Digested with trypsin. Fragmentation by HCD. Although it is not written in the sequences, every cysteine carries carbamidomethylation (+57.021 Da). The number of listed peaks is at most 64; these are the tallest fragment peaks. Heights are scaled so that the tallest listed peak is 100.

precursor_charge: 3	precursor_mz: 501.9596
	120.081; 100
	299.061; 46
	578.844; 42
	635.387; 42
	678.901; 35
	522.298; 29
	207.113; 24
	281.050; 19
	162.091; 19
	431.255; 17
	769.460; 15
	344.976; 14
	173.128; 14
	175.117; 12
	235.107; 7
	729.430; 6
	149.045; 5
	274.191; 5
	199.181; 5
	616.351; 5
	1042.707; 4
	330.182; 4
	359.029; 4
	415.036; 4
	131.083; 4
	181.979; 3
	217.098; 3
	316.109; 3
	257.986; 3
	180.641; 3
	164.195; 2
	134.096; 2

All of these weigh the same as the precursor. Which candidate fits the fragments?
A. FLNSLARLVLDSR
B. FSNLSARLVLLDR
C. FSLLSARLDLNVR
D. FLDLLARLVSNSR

C

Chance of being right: 99%
Fragment ions: 175.117 y_1 | 274.191 y_2 | 616.351 y_5 | 729.430 y_6 | 522.298 y_9++ | 578.844 y_10++ | 635.387 y_11++ | 678.901 y_12++ | 235.107 b_2 | 217.098 b_2-H2O | 330.182 b_3-H2O | 207.113 a_2 | 120.081 immonium F